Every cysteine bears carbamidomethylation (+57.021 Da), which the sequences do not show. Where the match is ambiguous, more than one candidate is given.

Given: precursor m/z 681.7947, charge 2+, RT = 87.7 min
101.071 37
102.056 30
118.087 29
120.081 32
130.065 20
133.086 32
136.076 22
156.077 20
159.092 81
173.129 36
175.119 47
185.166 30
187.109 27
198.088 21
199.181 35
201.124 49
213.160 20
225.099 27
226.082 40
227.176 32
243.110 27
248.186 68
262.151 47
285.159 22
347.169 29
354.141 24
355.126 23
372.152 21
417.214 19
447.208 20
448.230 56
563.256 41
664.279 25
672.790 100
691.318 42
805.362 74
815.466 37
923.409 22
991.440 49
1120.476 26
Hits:
1. QNEWNQDWSR | 99%
Formula: C58H79N19O20 | Intensity explained: 55% | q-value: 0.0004 | Protein match: RRM domain-containing protein (AXG93_4324s1470, A0A176W012) | Taxon: Marchantia polymorpha | Measured neutral mass: 1361.575 Da
Interpreted peaks:
101.071 37 a1
102.056 30 imm E
118.087 29 ?
120.081 32 ?
130.065 20 ?
133.086 32 ?
136.076 22 ?
156.077 20 ?
159.092 81 imm W
173.129 36 ?
175.119 47 y1
185.166 30 ?
187.109 27 ?
198.088 21 ?
199.181 35 ?
201.124 49 ?
213.160 20 ?
225.099 27 b2-H2O
226.082 40 b2-NH3
227.176 32 ?
243.110 27 b2
248.186 68 ?
262.151 47 y2
285.159 22 ?
347.169 29 ?
354.141 24 b3-H2O
355.126 23 b3-NH3
372.152 21 b3
417.214 19 ?
447.208 20 ?
448.230 56 y3
563.256 41 y4
664.279 25 ?
672.790 100 p-H2O 2+
691.318 42 y5
805.362 74 y6
815.466 37 ?
923.409 22 ?
991.440 49 y7
1120.476 26 y8

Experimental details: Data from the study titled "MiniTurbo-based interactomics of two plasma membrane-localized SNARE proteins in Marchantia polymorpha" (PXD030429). Organism(s): Marchantia polymorpha. enzyme=trypsin. Instrument: Q Exactive (fragmentation by HCD).